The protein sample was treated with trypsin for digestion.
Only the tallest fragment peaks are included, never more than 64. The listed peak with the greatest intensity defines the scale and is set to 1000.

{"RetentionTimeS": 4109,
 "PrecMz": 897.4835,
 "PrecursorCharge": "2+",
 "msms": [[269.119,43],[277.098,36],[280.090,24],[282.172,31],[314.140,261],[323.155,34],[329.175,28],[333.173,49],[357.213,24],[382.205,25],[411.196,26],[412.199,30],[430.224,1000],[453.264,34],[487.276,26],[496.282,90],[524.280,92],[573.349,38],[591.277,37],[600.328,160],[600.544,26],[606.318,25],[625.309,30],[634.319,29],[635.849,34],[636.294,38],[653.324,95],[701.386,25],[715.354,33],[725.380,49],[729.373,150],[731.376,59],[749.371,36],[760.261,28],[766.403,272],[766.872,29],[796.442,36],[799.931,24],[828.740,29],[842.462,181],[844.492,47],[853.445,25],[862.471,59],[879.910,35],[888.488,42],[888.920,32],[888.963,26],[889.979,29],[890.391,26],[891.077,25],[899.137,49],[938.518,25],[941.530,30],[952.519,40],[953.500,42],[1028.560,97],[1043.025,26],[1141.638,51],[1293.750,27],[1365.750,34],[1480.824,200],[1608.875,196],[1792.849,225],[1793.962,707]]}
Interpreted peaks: 333.173: y3 | 430.224: y4 | 600.328: y6 | 729.373: y7 | 842.462: y8 | 941.530: y9 | 1028.560: y10 | 1141.638: y11 | 635.849: y12^2+ | 1480.824: y14 | 1608.875: y15 | 314.140: b3 | 411.196: b4 | 524.280: b5 | 653.324: b6 | 766.403: b7 | 853.445: b8 | 952.519: b9 | 1365.750: y13-H2O | 796.442: y15-NH3^2+ | 636.294: b6-NH3 | 749.371: b7-NH3 | 496.282: a5 | 888.488: precursor-H2O^2+ | 888.963: precursor-NH3^2+ | 1793.962: precursor
Top candidate: ANQPIELSVLEGIPADK 0.99
Mods: none | Calculated monoisotopic mass: 1792.9571 Da | Cleavages seen: 12 of 16 | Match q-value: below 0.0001 | Order not shown by the fragments: A1-N2, G12-I13, A15-K17